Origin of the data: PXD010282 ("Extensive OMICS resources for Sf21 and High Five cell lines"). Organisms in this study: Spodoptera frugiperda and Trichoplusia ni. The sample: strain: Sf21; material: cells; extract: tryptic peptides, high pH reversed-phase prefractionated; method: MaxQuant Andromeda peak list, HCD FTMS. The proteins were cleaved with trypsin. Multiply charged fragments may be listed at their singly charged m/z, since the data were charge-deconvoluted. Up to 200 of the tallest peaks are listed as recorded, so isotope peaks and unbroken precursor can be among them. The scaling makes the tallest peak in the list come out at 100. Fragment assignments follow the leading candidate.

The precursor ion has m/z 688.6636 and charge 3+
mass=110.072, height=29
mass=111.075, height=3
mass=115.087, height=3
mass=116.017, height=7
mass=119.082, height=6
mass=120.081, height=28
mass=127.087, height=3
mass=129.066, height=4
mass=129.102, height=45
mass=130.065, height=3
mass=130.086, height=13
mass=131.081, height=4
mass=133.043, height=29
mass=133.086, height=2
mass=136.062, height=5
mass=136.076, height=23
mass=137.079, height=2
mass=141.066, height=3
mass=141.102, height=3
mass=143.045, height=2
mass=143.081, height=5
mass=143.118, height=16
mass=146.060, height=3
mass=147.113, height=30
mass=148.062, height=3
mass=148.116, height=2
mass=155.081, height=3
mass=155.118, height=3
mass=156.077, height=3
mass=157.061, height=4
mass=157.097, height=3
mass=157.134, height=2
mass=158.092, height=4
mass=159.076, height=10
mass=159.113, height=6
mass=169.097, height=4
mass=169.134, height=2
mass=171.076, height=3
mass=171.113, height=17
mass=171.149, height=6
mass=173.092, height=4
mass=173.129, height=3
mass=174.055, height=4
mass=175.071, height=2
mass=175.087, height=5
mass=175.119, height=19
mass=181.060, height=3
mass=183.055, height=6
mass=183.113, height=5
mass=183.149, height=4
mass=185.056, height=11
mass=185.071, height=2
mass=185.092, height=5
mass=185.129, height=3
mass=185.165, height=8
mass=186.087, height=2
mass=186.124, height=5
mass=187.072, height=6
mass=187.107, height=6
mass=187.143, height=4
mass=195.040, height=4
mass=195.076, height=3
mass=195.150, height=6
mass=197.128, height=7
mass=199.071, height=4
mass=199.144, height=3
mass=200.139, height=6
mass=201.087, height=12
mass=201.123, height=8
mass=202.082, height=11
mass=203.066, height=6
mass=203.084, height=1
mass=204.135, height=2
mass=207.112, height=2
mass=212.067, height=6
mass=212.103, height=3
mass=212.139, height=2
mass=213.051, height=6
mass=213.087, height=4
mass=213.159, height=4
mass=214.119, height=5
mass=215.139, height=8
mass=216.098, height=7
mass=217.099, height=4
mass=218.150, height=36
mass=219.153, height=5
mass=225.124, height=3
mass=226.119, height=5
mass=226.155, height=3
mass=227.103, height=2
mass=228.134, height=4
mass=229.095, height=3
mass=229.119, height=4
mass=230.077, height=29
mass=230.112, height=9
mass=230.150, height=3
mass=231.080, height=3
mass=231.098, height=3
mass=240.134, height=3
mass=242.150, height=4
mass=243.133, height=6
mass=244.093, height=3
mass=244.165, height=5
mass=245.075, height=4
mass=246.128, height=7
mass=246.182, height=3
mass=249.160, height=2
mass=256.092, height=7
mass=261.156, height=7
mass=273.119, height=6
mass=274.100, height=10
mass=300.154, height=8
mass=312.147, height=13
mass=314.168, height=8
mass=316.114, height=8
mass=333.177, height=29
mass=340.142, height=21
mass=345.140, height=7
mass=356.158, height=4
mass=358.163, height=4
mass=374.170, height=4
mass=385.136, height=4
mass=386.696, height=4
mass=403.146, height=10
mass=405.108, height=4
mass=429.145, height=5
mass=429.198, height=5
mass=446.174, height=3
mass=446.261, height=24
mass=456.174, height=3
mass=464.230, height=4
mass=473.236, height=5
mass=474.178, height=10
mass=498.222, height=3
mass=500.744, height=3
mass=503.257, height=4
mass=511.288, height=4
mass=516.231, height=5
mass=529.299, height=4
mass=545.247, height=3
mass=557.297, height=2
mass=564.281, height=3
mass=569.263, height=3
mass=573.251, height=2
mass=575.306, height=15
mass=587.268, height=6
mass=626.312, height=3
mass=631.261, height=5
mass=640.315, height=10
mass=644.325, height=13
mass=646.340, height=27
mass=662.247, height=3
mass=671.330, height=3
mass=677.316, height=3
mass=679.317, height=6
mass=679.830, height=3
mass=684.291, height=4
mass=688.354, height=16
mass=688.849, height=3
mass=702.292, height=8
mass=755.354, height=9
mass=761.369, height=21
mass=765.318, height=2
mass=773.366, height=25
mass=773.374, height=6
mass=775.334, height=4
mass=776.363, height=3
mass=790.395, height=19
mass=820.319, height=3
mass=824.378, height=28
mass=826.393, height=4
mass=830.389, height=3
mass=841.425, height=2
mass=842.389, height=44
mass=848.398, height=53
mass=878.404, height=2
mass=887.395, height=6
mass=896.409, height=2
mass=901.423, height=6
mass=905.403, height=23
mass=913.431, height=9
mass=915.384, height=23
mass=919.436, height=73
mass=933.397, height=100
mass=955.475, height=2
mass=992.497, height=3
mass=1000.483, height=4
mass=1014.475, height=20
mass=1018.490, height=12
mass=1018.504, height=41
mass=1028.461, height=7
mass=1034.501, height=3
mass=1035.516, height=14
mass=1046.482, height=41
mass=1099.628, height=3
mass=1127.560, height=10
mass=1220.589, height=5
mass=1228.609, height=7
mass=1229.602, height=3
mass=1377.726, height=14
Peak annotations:
  147.113 y1
  218.150 y2
  333.177 y3
  446.261 y4
  575.306 y5
  646.340 y6
  761.369 y7
  848.398 y8
  919.436 y9
  1018.504 y10
  171.113 b2
  529.299 b5
  644.325 b6
  773.366 b7
  933.397 b8
  1046.482 b9
  129.102 y1-H2O
  130.086 y1-NH3
  200.139 y2-H2O
  201.123 y2-NH3
  557.297 y5-H2O
  830.389 y8-H2O
  901.423 y9-H2O
  511.288 b5-H2O
  626.312 b6-H2O
  755.354 b7-H2O
  915.384 b8-H2O
  143.118 a2
  244.165 a3
  905.403 a8
  1018.490 a9
  131.081 GT-CO internal
  141.066 GT-H2O internal
  159.076 GT internal
  173.092 AE-CO internal
  175.071 SD-CO internal
  185.056 SD-H2O internal
  185.165 IV-CO internal
  187.072 DA internal
  201.087 AE internal
  203.066 SD internal
  212.139 TK-H2O internal
  213.159 IV internal
  215.139 EL-CO internal
  225.124 EL-H2O internal
  229.119 LD internal
  230.150 TK internal
  243.133 EL internal
  245.075 ED internal
  300.154 LDA internal
  316.114 DAE internal
  345.140 ASDA internal
  358.163 ELD internal
  403.146 SDAE internal
  405.108 DEC(cam) internal
  429.198 DAEL internal
  133.043 imm C(cam)
  148.116 y1 iso1
  219.153 y2 iso1
Peptide: LGTKEDEC(cam)IVASDAELDAK
Reliability: firm
Modifications: carbamidomethylation on C8
Chemical formula: C85H142N22O35S
Theoretical neutral mass: 2062.9729 Da
Intensity explained: 52%
Cleavages seen: 15 of 18
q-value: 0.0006
Stretches of unproven order: L1-G2, T3-E5